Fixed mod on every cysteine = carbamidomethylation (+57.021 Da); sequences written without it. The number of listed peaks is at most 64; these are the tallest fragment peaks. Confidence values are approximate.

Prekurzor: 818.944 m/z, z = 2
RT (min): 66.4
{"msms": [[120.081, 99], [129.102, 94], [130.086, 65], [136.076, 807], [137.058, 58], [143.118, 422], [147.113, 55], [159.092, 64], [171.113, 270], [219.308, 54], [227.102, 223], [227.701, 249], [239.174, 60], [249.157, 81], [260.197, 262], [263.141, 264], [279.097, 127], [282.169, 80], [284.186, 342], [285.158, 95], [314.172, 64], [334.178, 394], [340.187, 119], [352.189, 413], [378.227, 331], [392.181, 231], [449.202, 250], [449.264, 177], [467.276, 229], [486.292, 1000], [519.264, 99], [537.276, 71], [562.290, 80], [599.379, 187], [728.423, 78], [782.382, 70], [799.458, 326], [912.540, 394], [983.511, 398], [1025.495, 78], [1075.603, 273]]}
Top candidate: GLYDLYLAELPELK, probability 0.99
Mods: none; Molecular formula: C78H121N15O23; Share of listed intensity explained: 63%; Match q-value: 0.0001; Source protein: Adventurous gliding motility protein AglU (aglU, Q1D806); Measured neutral mass: 1635.873 Da; Order taken from the database: G1-L2, P11-E12
Peak labels: 129.102 y1-H2O; 130.086 y1-NH3; 136.076 Y immonium; 143.118 a2; 147.113 y1; 171.113 b2; 227.102 int(PE); 260.197 y2; 279.097 int(YD); 314.172 int(LAE); 334.178 b3; 340.187 int(ELP); 392.181 int(LYD); 449.202 b4; 486.292 y4; 562.290 b5; 599.379 y5; 728.423 y6; 799.458 y7; 912.540 y8; 1075.603 y9

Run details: Origin (species): Myxococcus xanthus DK 1622. The digestion used trypsin. Acquisition was done on Q Exactive.